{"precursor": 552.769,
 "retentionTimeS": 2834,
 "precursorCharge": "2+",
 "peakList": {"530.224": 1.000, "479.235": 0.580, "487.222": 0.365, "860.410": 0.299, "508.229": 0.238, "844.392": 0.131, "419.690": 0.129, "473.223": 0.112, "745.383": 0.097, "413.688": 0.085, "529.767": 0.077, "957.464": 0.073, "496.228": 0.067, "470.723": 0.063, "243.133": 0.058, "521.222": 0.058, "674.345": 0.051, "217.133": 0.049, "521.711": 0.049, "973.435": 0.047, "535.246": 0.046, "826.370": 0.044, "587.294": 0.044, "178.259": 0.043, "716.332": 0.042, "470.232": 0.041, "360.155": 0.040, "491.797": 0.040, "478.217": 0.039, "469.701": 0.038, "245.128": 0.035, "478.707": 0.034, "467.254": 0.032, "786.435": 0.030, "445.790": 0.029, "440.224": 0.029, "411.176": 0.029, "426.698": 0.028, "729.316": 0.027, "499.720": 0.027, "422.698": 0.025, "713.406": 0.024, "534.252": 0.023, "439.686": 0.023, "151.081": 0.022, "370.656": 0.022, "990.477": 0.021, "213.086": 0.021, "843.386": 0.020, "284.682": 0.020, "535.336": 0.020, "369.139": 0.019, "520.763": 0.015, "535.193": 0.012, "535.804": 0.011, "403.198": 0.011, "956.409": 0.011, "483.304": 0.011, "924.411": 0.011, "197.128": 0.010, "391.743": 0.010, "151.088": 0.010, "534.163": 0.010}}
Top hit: FPDAREQEI (confidence 99%)
Mods: none | Elemental formula: C48H73N13O17 | Matched intensity: 46% | Backbone bonds with an ion: 8 of 8 | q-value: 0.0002 | Precursor neutral mass: 1103.523 Da | Residues the ladder does not order: none
Assigned peaks:
mz,ion
213.086,int(PD)
217.133,a2
243.133,y2-H2O
245.128,b2
360.155,b3
422.698,b7 2+
440.224,int(PDAR)
470.232,y8-H2O 2+
470.723,y8-NH3 2+
478.217,b8-H2O 2+
478.707,b8-NH3 2+
479.235,y8 2+
487.222,b8 2+
587.294,b5
674.345,y5
716.332,b6
745.383,y6
843.386,y7-NH3
844.392,b7
860.410,y7
956.409,b8-NH3
957.464,y8
973.435,b8

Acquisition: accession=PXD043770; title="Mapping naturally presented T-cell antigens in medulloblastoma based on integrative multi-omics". Species sampled: Homo sapiens. Tissue lysed in CHAPS buffer; HLA-I (W6/32) and HLA-II (Tü39/L243) immunoaffinity purification, TFA elution, ultrafiltration; some ZipTip C18 desalted, others direct injection; label-free DDA on Orbitrap Fusion Lumos. Recorded for this sample: material: brain tumor tissue; clinical group: medulloblastoma; extract: HLA class I immunoprecipitation (W6/32). A protease was not used on the sample before the peptides were measured. Instrument: Orbitrap Fusion Lumos; fragmentation: CID.